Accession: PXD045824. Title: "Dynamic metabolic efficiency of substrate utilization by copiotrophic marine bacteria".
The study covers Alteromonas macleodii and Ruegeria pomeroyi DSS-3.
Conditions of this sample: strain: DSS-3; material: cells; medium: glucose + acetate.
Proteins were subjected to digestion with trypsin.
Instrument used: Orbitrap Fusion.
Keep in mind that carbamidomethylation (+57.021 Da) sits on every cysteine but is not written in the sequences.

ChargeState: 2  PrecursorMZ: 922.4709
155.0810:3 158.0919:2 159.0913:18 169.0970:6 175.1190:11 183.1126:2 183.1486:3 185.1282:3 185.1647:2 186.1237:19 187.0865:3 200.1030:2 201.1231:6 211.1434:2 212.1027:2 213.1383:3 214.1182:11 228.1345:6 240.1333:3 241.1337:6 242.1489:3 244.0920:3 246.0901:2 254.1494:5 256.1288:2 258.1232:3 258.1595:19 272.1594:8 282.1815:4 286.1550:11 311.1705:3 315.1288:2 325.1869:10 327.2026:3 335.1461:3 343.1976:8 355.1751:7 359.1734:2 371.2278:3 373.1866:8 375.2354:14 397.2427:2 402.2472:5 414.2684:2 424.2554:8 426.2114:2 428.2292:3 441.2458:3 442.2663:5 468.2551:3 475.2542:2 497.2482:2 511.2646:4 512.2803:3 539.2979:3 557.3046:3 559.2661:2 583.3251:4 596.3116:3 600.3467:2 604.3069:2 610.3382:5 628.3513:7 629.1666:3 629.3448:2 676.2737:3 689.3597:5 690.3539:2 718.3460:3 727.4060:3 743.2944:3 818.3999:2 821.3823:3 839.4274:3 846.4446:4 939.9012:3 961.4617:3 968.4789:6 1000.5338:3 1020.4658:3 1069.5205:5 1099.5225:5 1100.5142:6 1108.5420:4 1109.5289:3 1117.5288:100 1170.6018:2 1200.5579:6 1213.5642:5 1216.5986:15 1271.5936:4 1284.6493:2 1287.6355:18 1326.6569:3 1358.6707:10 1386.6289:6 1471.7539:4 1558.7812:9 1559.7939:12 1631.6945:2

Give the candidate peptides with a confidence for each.
WVSLAAVPAMEQADLSR (0.99)

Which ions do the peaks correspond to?
158.09 [y1-NH3], 159.09 [imm W], 169.10 [int. PA], 175.12 [y1], 183.11 [int. SL-H2O], 185.13 [int. LA], 200.10 [int. QA], 201.12 [int. SL], 242.15 [int. AAV], 254.15 [int. SLA-H2O], 258.16 [a2], 272.16 [int. SLA], 286.16 [b2], 315.13 [int. QAD], 343.20 [int. SLAA], 355.18 [b3-H2O], 371.23 [int. VSLA], 373.19 [b3], 375.24 [y3], 468.26 [b4-H2O], 539.30 [b5-H2O], 557.30 [b5], 559.27 [y10++], 600.35 [a6], 610.34 [b6-H2O], 628.35 [b6], 689.36 [y6], 727.41 [b7], 818.40 [y7], 1020.47 [y9], 1099.52 [y10-H2O], 1100.51 [y10-NH3], 1117.53 [y10], 1216.60 [y11], 1287.64 [y12], 1358.67 [y13], 1471.75 [y14], 1558.78 [y15], 1559.79 [y15 iso1]

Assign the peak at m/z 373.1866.
The peak at m/z 373.1866 is b3: the first 3 residues (WVS), charge 1+.

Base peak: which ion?
The ion observed at m/z 1117.5288 is y10. It represents the last 10 residues (PAMEQADLSR), charge 1+.

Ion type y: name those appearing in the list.
y1, y3, y6, y7, y9, y10, y11, y12, y13, y14 and y15.